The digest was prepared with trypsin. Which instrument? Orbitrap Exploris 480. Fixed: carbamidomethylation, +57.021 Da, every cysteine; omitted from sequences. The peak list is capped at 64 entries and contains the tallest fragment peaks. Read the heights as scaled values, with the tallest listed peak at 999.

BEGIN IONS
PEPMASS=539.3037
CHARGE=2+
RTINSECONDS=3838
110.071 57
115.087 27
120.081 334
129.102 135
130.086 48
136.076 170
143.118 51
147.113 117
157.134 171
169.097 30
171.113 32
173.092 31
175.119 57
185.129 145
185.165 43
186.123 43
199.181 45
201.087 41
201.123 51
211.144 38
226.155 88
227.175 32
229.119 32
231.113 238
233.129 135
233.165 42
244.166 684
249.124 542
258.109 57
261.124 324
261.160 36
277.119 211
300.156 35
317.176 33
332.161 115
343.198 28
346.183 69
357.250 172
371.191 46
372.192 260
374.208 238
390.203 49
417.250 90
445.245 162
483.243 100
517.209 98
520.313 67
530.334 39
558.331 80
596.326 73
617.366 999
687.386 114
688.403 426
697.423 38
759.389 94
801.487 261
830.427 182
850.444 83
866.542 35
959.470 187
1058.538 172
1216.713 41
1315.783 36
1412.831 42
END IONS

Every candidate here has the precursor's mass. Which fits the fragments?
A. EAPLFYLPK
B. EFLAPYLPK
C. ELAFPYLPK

Candidate B, EFLAPYLPK. Match counts for b and y ions: 5 for A, 9 for B and 5 for C.

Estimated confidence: 99%
Peaks accounted for: 120.081 -> immonium F | 129.102 -> y1-H2O | 130.086 -> y1-NH3 | 136.076 -> immonium Y | 147.113 -> y1 | 157.134 -> int(LA-CO) | 169.097 -> int(AP) | 185.129 -> int(LA) | 211.144 -> int(LP) | 226.155 -> y2-H2O | 233.129 -> int(PY-CO) | 233.165 -> int(FL-CO) | 244.166 -> y2 | 249.124 -> a2 | 261.124 -> int(PY) | 261.160 -> int(FL) | 277.119 -> b2 | 332.161 -> int(APY) | 357.250 -> y3 | 372.192 -> b3-H2O | 374.208 -> int(PYL) | 390.203 -> b3 | 445.245 -> int(LAPY) | 520.313 -> y4 | 617.366 -> y5 | 688.403 -> y6 | 801.487 -> y7